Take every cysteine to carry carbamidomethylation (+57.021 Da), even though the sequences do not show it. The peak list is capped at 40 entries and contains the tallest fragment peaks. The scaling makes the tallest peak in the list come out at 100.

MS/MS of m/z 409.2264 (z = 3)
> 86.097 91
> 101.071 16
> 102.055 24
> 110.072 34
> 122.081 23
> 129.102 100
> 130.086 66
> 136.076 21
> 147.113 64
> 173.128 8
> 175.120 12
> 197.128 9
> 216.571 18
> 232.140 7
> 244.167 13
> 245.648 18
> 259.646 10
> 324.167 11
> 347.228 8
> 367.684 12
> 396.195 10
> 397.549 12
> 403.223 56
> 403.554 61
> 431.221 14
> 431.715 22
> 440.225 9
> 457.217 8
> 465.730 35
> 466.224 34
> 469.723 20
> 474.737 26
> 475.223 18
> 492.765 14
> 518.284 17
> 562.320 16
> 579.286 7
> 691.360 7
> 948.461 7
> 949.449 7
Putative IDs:
1) QIRHESGASIK (prob. 99%)
PTMs: none
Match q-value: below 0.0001
From protein: Heterogeneous nuclear ribonucleoprotein K (HNRNPK, P61978)
Precursor neutral mass: 1224.657 Da
Residues whose order the peaks leave open: Q1-I2, R3-H4, S6-A8, S9-I10
Identified fragments:
mz,ion
147.113,y1 +K
347.228,y3 +SI
562.320,y6 +SGA
691.360,y7 +E
492.765,y9^2 +RH
440.225,b8^2
129.102,y1-H2O
130.086,y1-NH3
518.284,b4-NH3
259.646,b4-NH3^2
324.167,b5-NH3^2
367.684,b6-NH3^2
396.195,b7-NH3^2
431.221,b8-H2O^2
431.715,b8-NH3^2
948.461,b9-H2O
949.449,b9-NH3
474.737,b9-H2O^2
475.223,b9-NH3^2
101.071,a1
403.223,p-H2O^3
403.554,p-NH3^3
86.097,immonium L/I
102.055,immonium E
110.072,immonium H

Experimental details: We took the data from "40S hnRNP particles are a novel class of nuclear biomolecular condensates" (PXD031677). In terms of species, the sample is from Homo sapiens. Cleavage enzyme: trypsin.